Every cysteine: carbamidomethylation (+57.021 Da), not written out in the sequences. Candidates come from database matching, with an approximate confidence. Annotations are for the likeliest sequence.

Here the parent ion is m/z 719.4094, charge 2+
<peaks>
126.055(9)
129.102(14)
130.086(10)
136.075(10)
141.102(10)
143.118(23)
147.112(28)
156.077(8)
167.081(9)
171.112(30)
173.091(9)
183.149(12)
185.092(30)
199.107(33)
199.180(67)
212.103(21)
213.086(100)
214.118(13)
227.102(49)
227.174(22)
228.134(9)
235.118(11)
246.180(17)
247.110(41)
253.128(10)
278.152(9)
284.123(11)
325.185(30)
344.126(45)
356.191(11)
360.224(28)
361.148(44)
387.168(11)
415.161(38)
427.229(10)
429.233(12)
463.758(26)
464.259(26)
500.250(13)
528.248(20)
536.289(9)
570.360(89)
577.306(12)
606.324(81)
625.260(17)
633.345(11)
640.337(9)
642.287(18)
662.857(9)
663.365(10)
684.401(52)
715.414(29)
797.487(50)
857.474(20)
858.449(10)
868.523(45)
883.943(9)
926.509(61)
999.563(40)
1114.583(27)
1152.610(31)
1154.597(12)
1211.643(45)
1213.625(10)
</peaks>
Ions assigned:
147.11 → y1
246.18 → y2
360.22 → y3
570.36 → y5
684.40 → y6
797.49 → y7
868.52 → y8
999.56 → y9
1114.58 → y10
1211.64 → y11
606.32 → y11++
227.17 → b2
129.10 → y1-H2O
130.09 → y1-NH3
199.18 → a2
325.19 → int. LNP
344.13 → int. PDM
415.16 → int. PDMA
528.25 → int. PDMAL
642.29 → int. PDMALN
Best match: ILPDMALNPINVK
Chance of being right: 99%
Monoisotopic mass: 1436.8061 Da
Mass error: -1.3 ppm
Share of listed intensity explained: 47%
Protein: General transcription factor 3C polypeptide 2 (GTF3C2, Q8WUA4)
Position in protein: 733-745
Order not fixed by the main ion series: P9-I10

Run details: The sample was obtained from Homo sapiens. Experimental condition: strain: K562; treatment: none (nuclear proteome); extract: nuclear extract, FASP digest; method: label-free, SAX fractionation; fraction: SAX pH 11. Frag. method: HCD.